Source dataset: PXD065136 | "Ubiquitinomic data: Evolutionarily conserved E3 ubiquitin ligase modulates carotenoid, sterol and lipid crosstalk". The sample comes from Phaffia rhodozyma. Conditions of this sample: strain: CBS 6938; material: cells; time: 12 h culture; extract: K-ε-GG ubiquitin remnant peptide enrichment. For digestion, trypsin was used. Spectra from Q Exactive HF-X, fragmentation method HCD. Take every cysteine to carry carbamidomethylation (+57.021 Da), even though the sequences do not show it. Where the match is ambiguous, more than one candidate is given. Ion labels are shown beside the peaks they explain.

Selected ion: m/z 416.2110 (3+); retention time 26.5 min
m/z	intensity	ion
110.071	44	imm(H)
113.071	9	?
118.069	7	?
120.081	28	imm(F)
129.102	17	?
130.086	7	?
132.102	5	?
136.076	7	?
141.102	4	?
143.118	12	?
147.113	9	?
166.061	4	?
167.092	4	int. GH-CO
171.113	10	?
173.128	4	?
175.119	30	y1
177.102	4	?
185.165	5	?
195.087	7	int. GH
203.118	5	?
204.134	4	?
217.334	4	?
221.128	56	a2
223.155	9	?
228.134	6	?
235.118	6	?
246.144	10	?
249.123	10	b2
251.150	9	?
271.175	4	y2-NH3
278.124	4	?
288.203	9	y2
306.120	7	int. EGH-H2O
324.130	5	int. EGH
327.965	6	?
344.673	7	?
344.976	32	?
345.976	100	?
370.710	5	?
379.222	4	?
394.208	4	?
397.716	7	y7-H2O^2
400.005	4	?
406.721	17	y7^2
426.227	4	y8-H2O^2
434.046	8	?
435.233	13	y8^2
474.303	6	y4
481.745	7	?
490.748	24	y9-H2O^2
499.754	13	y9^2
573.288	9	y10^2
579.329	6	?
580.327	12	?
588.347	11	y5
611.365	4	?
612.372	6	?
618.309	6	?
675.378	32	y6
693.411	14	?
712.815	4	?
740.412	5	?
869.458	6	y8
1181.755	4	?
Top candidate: TFEGHSNSVLR, probability 99%
Modifications: none
Elemental formula: C53H83N17O18
Monoisotopic mass: 1245.6102 Da
Explained intensity: 47%
Bonds covered: 9 of 10
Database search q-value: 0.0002
Organism: Phaffia rhodozyma
Measured neutral mass: 1245.611 Da
Order not fixed by the main ion series: S8-V9